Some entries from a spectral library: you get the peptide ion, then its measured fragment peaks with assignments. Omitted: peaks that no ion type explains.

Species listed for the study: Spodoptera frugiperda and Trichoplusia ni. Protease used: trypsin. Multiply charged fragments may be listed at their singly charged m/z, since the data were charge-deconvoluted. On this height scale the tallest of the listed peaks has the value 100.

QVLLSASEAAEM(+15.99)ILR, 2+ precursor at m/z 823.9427
[159.076, 3.1] (SA internal),
[175.119, 24.0] (y1),
[183.113, 47.1] (LS-H2O internal),
[185.164, 3.1] (VL-CO internal),
[199.180, 10.7] (LL-CO internal),
[200.139, 97.5] (a2),
[201.123, 5.6] (LS internal),
[210.123, 37.2] (b2-H2O),
[211.107, 9.1] (b2-NH3),
[213.159, 6.9] (VL internal),
[227.175, 7.1] (LL internal),
[228.134, 82.7] (b2),
[271.177, 3.7] (y2-NH3),
[288.202, 6.9] (y2),
[296.196, 10.4] (LLS-H2O internal),
[313.222, 2.9] (a3),
[314.205, 5.1] (LLS internal),
[323.207, 33.6] (b3-H2O),
[324.189, 29.3] (b3-NH3),
[341.218, 60.4] (b3),
[401.286, 5.4] (y3),
[436.292, 7.1] (b4-H2O),
[437.276, 7.3] (b4-NH3),
[454.304, 3.9] (b4),
[484.324, 12.3] (y4-CH4SO),
[523.323, 3.0] (b5-H2O),
[524.309, 4.9] (b5-NH3),
[548.323, 7.0] (y4),
[613.366, 6.0] (y5-CH4SO),
[677.364, 5.9] (y5),
[684.404, 11.9] (y6-CH4SO),
[748.401, 10.1] (y6),
[755.440, 27.0] (y7-CH4SO),
[819.438, 16.3] (y7),
[884.482, 17.0] (y8-CH4SO),
[948.478, 9.6] (y8),
[953.491, 3.3] (b10-NH3),
[971.514, 48.8] (y9-CH4SO),
[1035.512, 25.3] (y9),
[1042.550, 45.5] (y10-CH4SO),
[1106.550, 19.2] (y10),
[1129.583, 100.0] (y11-CH4SO),
[1175.571, 4.6] (y11-H2O),
[1193.581, 41.7] (y11),
[1242.667, 50.3] (y12-CH4SO),
[1306.665, 18.3] (y12),
[1355.750, 48.8] (y13-CH4SO),
[1419.749, 14.3] (y13)
P(correct): 99%

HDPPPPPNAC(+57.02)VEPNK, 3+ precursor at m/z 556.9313
[110.072, 27.1] (imm(H)),
[129.102, 18.4] (y1-H2O),
[130.087, 5.3] (y1-NH3),
[133.043, 3.6] (imm(C(cam))),
[147.113, 8.4] (y1),
[195.113, 3.7] (PP internal),
[212.103, 14.6] (PN internal),
[213.087, 3.8] (DP internal),
[224.103, 20.0] (b4²⁺),
[253.093, 15.3] (b2),
[261.156, 6.2] (y2),
[283.141, 8.2] (PNA internal),
[309.156, 5.6] (PPN internal),
[332.136, 3.9] (b3-H2O),
[341.182, 4.8] (y3-NH3),
[350.146, 47.7] (b3),
[358.209, 32.7] (y3),
[443.170, 3.9] (PNAC(+57.02) internal),
[447.199, 100.0] (b4),
[469.241, 9.2] (y4-H2O),
[487.253, 4.5] (y4),
[544.252, 42.9] (b5),
[586.323, 4.1] (y5),
[641.304, 8.9] (b6),
[817.387, 5.4] (y7),
[931.430, 5.0] (y8),
[1011.458, 3.8] (y9-NH3),
[1028.483, 14.2] (y9),
[1125.538, 7.6] (y10)
P(correct): 99%

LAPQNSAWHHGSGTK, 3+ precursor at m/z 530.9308
[110.072, 76.6] (imm(H)),
[129.102, 45.4] (y1-H2O),
[130.086, 30.0] (y1-NH3),
[147.113, 31.9] (y1),
[157.134, 87.8] (a2),
[159.092, 20.9] (imm(W)),
[185.129, 37.8] (b2),
[195.088, 5.7] (HG internal),
[198.124, 26.2] (PQ-CO internal),
[202.082, 10.1] (NS internal),
[226.119, 67.1] (PQ internal),
[243.109, 6.4] (QN internal),
[248.161, 7.9] (y2),
[273.119, 8.3] (NSA internal),
[275.125, 8.6] (HH internal),
[305.182, 8.4] (y3),
[340.162, 18.1] (PQN internal),
[392.214, 12.0] (y4),
[427.194, 6.9] (PQNS internal),
[431.227, 6.3] (y5-H2O),
[449.236, 52.2] (y5),
[498.234, 10.8] (PQNSA internal),
[568.282, 16.3] (y6-H2O),
[586.295, 100.0] (y6),
[646.299, 12.8] (y12-H2O²⁺),
[723.353, 55.0] (y7),
[909.433, 32.4] (y8),
[980.473, 19.7] (y9),
[1049.497, 8.6] (y10-H2O),
[1067.504, 29.9] (y10),
[1181.543, 57.7] (y11),
[1292.581, 68.0] (y12-NH3),
[1309.606, 20.8] (y12),
[1388.641, 12.0] (y13-H2O),
[1389.636, 27.2] (y13-NH3),
[1406.657, 95.6] (y13)
P(correct): 99%

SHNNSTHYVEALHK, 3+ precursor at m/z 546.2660
[110.072, 100.0] (imm(H)),
[129.103, 17.9] (y1-H2O),
[130.087, 12.2] (y1-NH3),
[136.076, 13.7] (imm(Y)),
[147.113, 13.0] (y1),
[197.104, 6.6] (a2),
[207.088, 3.1] (b2-H2O),
[223.156, 2.1] (LH-CO internal),
[225.098, 29.6] (b2),
[229.092, 2.8] (NN internal),
[251.150, 3.7] (LH internal),
[266.161, 11.3] (y2-H2O),
[284.172, 13.5] (y2),
[300.156, 1.9] (VEA internal),
[339.137, 4.5] (b3),
[380.660, 3.4] (b7-H2O²⁺),
[453.185, 2.5] (b4),
[463.221, 2.1] (YVEA internal),
[468.294, 3.1] (y4),
[520.730, 2.8] (b9²⁺),
[641.259, 3.0] (b6),
[696.406, 5.8] (y6),
[750.328, 7.6] (a7),
[760.316, 2.7] (b7-H2O),
[761.301, 3.0] (b7-NH3),
[778.321, 16.1] (b7),
[859.468, 5.6] (y7),
[941.387, 8.4] (b8),
[996.529, 2.6] (y8),
[1169.497, 9.0] (b10),
[1240.535, 6.1] (b11)
P(correct): 99%

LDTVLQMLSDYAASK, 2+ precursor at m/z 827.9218
[129.102, 14.3] (y1-H2O),
[130.086, 6.1] (y1-NH3),
[136.076, 8.9] (imm(Y)),
[147.113, 12.8] (y1),
[185.165, 7.4] (VL-CO internal),
[199.071, 5.0] (DT-H2O internal),
[201.123, 39.1] (a2),
[213.160, 10.0] (VL internal),
[216.134, 6.9] (y2-H2O),
[217.082, 16.7] (DT internal),
[229.118, 61.2] (b2),
[234.145, 35.2] (y2),
[235.108, 4.8] (YA internal),
[242.150, 30.6] (LQ internal),
[245.132, 4.4] (ML internal),
[260.106, 8.1] (QM internal),
[298.140, 34.8] (DTV-H2O internal),
[305.182, 38.8] (y3),
[312.155, 100.0] (b3-H2O),
[316.150, 29.5] (DTV internal),
[330.166, 86.5] (b3),
[350.134, 7.4] (DYA internal),
[366.129, 8.9] (SDY internal),
[373.191, 16.6] (LQM internal),
[376.219, 34.4] (y4),
[401.239, 16.6] (a4),
[411.224, 38.2] (b4-H2O),
[429.234, 25.3] (b4),
[437.167, 11.4] (SDYA internal),
[447.193, 5.5] (MLSD internal),
[524.309, 5.6] (b5-H2O),
[539.283, 41.9] (y5),
[654.308, 16.8] (y6),
[723.328, 4.8] (y7-H2O),
[741.341, 44.0] (y7),
[854.425, 37.5] (y8),
[985.465, 46.5] (y9),
[1095.515, 11.3] (y10-H2O),
[1096.500, 28.9] (y10-NH3),
[1113.524, 24.2] (y10),
[1226.609, 32.6] (y11)
P(correct): 99%